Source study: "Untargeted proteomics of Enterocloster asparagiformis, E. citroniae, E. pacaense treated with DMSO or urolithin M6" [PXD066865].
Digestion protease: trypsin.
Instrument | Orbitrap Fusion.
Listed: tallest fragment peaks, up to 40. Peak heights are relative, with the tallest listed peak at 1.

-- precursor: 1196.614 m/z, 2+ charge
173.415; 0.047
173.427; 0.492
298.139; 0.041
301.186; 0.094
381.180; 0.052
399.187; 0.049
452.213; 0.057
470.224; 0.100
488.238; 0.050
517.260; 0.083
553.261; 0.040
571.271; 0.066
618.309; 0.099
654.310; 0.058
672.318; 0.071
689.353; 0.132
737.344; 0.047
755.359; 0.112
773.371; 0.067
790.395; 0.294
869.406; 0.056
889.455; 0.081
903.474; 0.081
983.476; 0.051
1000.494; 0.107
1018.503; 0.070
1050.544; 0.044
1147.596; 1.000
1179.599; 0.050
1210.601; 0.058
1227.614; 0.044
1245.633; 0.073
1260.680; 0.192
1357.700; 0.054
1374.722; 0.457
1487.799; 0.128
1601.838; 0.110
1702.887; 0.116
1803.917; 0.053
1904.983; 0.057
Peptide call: EVSTATTTNINLPFITATSEGPK - very high, 99%
Chemical formula: C104H170N26O38 | Theoretical neutral mass: 2391.2169 Da | Bond coverage: 15 of 22 | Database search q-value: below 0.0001
Identified fragments:
y3 301.186
y5 517.260
y6 618.309
y7 689.353
y8 790.395
y9 903.474
y10 1050.544
y11 1147.596
y12 1260.680
y13 1374.722
y14 1487.799
y15 1601.838
y16 1702.887
y17 1803.917
y18 1904.983
b5 488.238
b10 1018.503
b12 1245.633
y13-NH3 1357.700
b3-H2O 298.139
b4-H2O 399.187
b5-H2O 470.224
b6-H2O 571.271
b7-H2O 672.318
b8-H2O 773.371
b10-H2O 1000.494
b12-H2O 1227.614